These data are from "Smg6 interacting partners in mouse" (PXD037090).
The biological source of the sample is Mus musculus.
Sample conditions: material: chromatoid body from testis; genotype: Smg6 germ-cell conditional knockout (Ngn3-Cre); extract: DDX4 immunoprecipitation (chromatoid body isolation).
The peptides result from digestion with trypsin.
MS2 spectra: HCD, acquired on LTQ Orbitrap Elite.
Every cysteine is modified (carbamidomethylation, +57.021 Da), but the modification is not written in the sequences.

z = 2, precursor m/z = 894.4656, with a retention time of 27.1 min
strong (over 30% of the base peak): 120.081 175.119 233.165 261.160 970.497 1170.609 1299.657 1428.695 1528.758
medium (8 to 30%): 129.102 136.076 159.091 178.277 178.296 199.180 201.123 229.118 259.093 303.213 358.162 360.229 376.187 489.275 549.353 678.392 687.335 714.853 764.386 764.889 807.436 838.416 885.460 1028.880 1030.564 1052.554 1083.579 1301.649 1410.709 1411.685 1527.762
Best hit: IFVEESIYEEFVKR
Probability: 99%
Modified residues: none
Molecular formula: C84H126N18O25
Monoisotopic mass: 1786.9142 Da
Error: +1.4 ppm
Intensity explained: 86%
Bonds covered: 11 of 13
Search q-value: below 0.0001
Protein: Retinal dehydrogenase 2 (Aldh1a2, Q62148)
Protein positions: 326-339
Neutral mass: 1786.917 Da
Order not shown by the fragments: I1-F2, F11-V12
Fragment assignments:
- y_1, 175.119
- y_2, 303.213
- y_4, 549.353
- y_5, 678.392
- y_6, 807.436
- y_7, 970.497
- y_8, 1083.579
- y_9, 1170.609
- y_10, 1299.657
- y_11, 1428.695
- y_11++, 714.853
- y_12, 1527.762
- y_12++, 764.386
- b_2, 261.160
- b_3, 360.229
- b_4, 489.275
- y_11-NH3, 1411.685
- b_6-H2O, 687.335
- a_2, 233.165
- precursor-H2O++, 885.460
- int SI, 201.123
- int VE, 229.118
- int EE, 259.093
- int VEE, 358.162
- int FVE, 376.187
- Imm-F, 120.081
- Imm-Y, 136.076
- y_12++ isotope, 764.889
- y_12 isotope, 1528.758